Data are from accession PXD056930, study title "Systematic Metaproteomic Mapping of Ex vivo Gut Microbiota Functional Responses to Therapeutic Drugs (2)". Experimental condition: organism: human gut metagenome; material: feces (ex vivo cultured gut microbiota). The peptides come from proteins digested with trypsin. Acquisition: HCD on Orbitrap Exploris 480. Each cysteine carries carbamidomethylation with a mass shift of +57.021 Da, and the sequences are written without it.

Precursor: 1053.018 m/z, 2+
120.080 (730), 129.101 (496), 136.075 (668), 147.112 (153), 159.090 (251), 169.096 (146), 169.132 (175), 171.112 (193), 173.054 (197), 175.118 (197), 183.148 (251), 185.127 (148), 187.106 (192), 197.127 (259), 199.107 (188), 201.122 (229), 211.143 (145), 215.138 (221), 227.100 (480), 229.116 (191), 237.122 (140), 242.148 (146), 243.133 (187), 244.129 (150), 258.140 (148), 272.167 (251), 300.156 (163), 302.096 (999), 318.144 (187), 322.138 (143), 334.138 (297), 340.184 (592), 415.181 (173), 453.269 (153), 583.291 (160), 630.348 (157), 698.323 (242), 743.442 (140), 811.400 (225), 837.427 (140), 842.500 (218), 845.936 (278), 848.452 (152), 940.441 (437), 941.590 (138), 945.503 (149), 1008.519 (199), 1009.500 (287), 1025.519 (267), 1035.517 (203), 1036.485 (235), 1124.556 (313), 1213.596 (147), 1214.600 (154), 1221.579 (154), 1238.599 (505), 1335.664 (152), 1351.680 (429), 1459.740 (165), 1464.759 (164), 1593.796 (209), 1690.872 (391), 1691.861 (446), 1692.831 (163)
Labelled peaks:
y1 +K: 147.112
y5: 583.291
y6 +D: 698.323
y7 +I: 811.400
y8 +E: 940.441
y10 +AI: 1124.556
y11 +N: 1238.599
y12 +L: 1351.680
y13 +L: 1464.759
y14 +E: 1593.796
y15 +P: 1690.872
y15^2+: 845.936
b2 +DG: 173.054
b3 +E: 302.096
b4 +L: 415.181
y1-18: 129.101
y2-17: 258.140
y9-18: 1035.517
y9-17: 1036.485
y11-17: 1221.579
y15-17^2+: 837.427
internal-GEL: 300.156
internal-ELP: 340.184
internal-LPEL: 453.269
ID: DGELPELLNAIEIDNHGQK [90%]
PTMs: none | Chemical formula: C90H145N25O33 | Calculated mass: 2104.0437 Da | Explained intensity: 44% | Precursor neutral mass: 2104.021 Da